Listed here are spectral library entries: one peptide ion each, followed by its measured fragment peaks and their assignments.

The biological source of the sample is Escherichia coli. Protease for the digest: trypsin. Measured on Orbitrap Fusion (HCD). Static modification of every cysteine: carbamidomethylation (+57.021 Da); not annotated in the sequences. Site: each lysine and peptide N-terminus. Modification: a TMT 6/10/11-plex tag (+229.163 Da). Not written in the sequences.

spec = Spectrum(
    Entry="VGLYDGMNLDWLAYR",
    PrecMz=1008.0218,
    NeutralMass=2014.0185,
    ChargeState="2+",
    mz_array=[120.081, 148.680, 148.713, 148.723, 148.732, 148.737, 148.742, 148.747, 148.751, 148.756, 148.761, 148.766, 148.770, 148.775, 148.780, 148.785, 148.790, 148.795, 148.800, 148.805, 148.810, 148.815, 148.820, 148.825, 148.830, 148.834, 148.839, 148.844, 148.849, 148.854, 148.858, 148.863, 148.868, 148.873, 148.877, 148.882, 148.887, 159.091, 169.133, 175.119, 181.608, 197.128, 230.176, 248.187, 301.250, 321.155, 329.245, 376.281, 386.266, 471.354, 499.349, 522.301, 658.340, 662.412, 708.382, 777.440, 828.447, 857.410, 941.530, 965.501, 1238.597, 1307.655, 1686.788, 1856.890],
    intensity_array=[5.81, 4.66, 4.83, 4.86, 6.57, 5.00, 9.26, 6.68, 8.47, 8.62, 10.46, 11.15, 9.51, 18.51, 18.68, 37.11, 29.53, 60.83, 100.00, 62.21, 30.22, 38.65, 19.95, 19.87, 9.57, 12.14, 9.90, 10.01, 8.22, 6.62, 8.48, 6.48, 7.61, 5.46, 5.82, 5.11, 5.56, 10.58, 5.85, 16.81, 45.03, 5.81, 43.20, 5.27, 10.99, 4.77, 6.39, 7.19, 11.69, 8.23, 6.45, 4.93, 6.35, 5.45, 36.91, 10.96, 11.30, 5.67, 6.61, 5.58, 18.11, 9.22, 5.28, 13.29],
    ion=["", "", "", "", "", "", "", "", "", "", "", "", "", "", "", "", "", "", "", "", "", "", "", "", "", "", "", "", "", "", "", "", "", "", "", "", "", "W immonium", "", "y1", "", "", "", "", "", "y2-NH3", "b1", "", "b2", "a3", "b3", "y4", "", "b4", "y5", "b5", "", "", "", "b7", "y10", "b10", "y14", ""]
)
Assignment confidence: secure, 99%

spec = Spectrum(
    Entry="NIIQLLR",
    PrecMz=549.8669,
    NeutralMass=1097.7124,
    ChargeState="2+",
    mz_array=[110.071, 120.081, 136.075, 147.113, 155.081, 158.092, 175.119, 176.166, 181.607, 183.149, 188.166, 230.176, 242.150, 260.196, 271.176, 285.697, 288.203, 299.171, 316.224, 344.219, 345.203, 349.726, 355.234, 376.281, 384.260, 414.248, 422.239, 429.308, 457.303, 459.246, 473.334, 475.349, 487.314, 528.271, 529.345, 532.371, 537.273, 541.352, 556.781, 570.387, 579.303, 602.340, 619.821, 633.818, 642.429, 645.455, 650.358, 670.450, 698.375, 698.445, 708.360, 726.371, 727.850, 755.512, 801.917, 807.451, 811.462, 811.529, 839.454, 869.555, 923.565, 924.612, 940.591, 947.441],
    intensity_array=[12.83, 11.44, 4.21, 8.36, 3.36, 6.06, 35.17, 4.04, 8.20, 4.43, 3.24, 27.10, 3.33, 4.40, 7.34, 7.32, 5.78, 3.40, 2.73, 10.65, 3.43, 4.77, 2.88, 13.66, 4.42, 2.88, 4.00, 6.24, 21.45, 2.85, 5.17, 5.29, 3.70, 3.91, 3.15, 14.09, 4.25, 12.07, 15.68, 22.92, 12.30, 4.60, 5.11, 13.44, 7.75, 3.27, 5.50, 2.70, 7.15, 37.09, 3.36, 26.82, 3.45, 8.22, 2.78, 2.90, 2.96, 24.55, 11.77, 7.67, 6.10, 4.23, 100.00, 2.68],
    ion=["", "", "", "", "", "y1-NH3", "y1", "", "", "", "", "", "", "", "y2-NH3", "", "y2", "", "a1", "b1", "", "", "internal IIQ", "", "y3-NH3", "", "", "a2", "b2", "", "", "", "", "", "y4", "", "", "parent-NH3^2", "", "b3", "", "", "", "", "y5", "", "", "a4", "", "b4", "", "", "", "y6", "", "", "", "b5", "", "", "", "b6", "", ""]
)
Assignment confidence: secure, 98%

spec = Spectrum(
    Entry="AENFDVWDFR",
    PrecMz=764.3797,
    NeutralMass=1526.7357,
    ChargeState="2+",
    mz_array=[120.081, 158.092, 159.091, 159.139, 175.119, 176.166, 181.250, 181.610, 188.166, 190.097, 230.176, 235.107, 248.187, 273.218, 301.213, 305.160, 322.187, 331.224, 352.197, 357.706, 369.224, 376.281, 401.181, 402.261, 411.221, 420.188, 430.256, 447.281, 473.334, 516.303, 532.298, 544.299, 549.787, 570.287, 606.266, 623.292, 645.382, 648.262, 663.372, 668.371, 691.367, 714.405, 722.360, 732.414, 734.411, 755.864, 785.440, 789.366, 803.450, 806.393, 877.465, 905.461, 916.534, 955.934, 1004.462, 1091.542, 1098.496, 1197.580, 1206.565, 1227.541, 1298.579, 1340.555, 1352.588, 1369.616],
    intensity_array=[6.60, 5.21, 9.34, 2.21, 18.74, 5.72, 2.29, 22.37, 4.07, 4.96, 29.66, 3.20, 2.01, 6.13, 7.09, 10.71, 100.00, 3.08, 2.64, 2.66, 8.83, 4.68, 2.48, 5.08, 2.17, 2.62, 9.25, 2.08, 3.32, 2.19, 4.13, 8.23, 2.37, 3.21, 2.16, 2.37, 2.01, 2.08, 4.23, 6.48, 3.15, 5.94, 18.15, 5.32, 2.25, 3.81, 2.80, 2.46, 9.07, 43.61, 2.09, 16.91, 3.52, 2.67, 5.91, 3.18, 2.59, 6.14, 29.03, 4.41, 4.01, 3.16, 4.29, 36.73],
    ion=["F immonium", "y1-NH3", "W immonium", "", "y1", "", "", "", "", "", "", "", "", "", "b1", "y2-NH3", "y2", "", "", "", "", "", "internal DVW", "a2", "", "y3-NH3", "b2", "", "", "a3", "", "b3", "", "", "y4-NH3", "y4", "", "", "a4", "", "b4", "", "y5", "", "", "parent-NH3^2", "", "b5-NH3", "", "b5", "a6", "b6", "", "", "", "b7", "y8", "", "b8", "y9", "", "", "", ""]
)
Assignment confidence: secure, 99%